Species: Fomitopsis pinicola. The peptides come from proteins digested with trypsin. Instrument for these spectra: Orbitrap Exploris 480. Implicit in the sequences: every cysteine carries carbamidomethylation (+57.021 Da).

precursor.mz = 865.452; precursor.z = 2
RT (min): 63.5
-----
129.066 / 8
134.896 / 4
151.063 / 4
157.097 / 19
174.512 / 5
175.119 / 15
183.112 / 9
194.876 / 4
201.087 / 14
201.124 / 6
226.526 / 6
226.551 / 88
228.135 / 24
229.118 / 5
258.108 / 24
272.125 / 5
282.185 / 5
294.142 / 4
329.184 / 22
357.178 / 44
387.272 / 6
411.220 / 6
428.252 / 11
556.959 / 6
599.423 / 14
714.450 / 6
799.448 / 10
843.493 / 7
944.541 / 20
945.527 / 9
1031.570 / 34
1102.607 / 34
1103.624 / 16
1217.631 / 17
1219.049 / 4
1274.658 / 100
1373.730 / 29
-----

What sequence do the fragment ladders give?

The neutral mass calculated from the precursor m/z 865.452 and charge 2+ is 1728.889 Da.

y series, read from the C-terminus, beginning at water plus a proton (19.018):
y1 175.119: +156.101 = R
y3 387.272: +212.153 = possibly L/I + V
y5 599.423: +212.151 = possibly L/I + V
y6 714.450: +115.027 = D
y7 843.493: +129.043 = E
y8 944.541: +101.048 = T
y9 1031.570: +87.029 = S
y10 1102.607: +71.037 = A
y11 1217.631: +115.024 = D
y12 1274.658: +57.027 = G
y13 1373.730: +99.072 = V
Interval from the last y ion to the full peptide (MH+): 356.17 = a gap, left open

b series, read from the N-terminus, beginning at a proton (1.007):
b ion 157.097: +156.090 = possibly R, or G + V
b ion 228.135: +71.038 = A
b ion 357.178: +129.043 = E

Result: [156.090 Da]AEVGDASTED[212.151 Da][212.153 Da]R, incomplete where a mass is shown.

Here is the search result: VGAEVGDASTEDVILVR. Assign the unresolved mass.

VG weighs 156.090, for the gap of 156.090.
VI weighs 212.152, for the gap of 212.151.
LV weighs 212.152, for the gap of 212.153.
The whole peptide comes to 1728.889 Da, against 1728.889 measured.

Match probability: 99%
Labelled peaks: 1274.658 = y12 | 357.178 = b4 | 1031.570 = y9 | 1102.607 = y10 | 1373.730 = y13 | 258.108 = int(GAE) | 228.135 = b3 | 329.184 = a4 | 944.541 = y8 | 157.097 = b2 | 1217.631 = y11 | 175.119 = y1 | 599.423 = y5 | 201.087 = int(AE) | 129.066 = int(GA) | 843.493 = y7 | 714.450 = y6 | 387.272 = y3 | 201.124 = int(EV-CO) | 229.118 = int(EV) | 272.125 = int(VGD)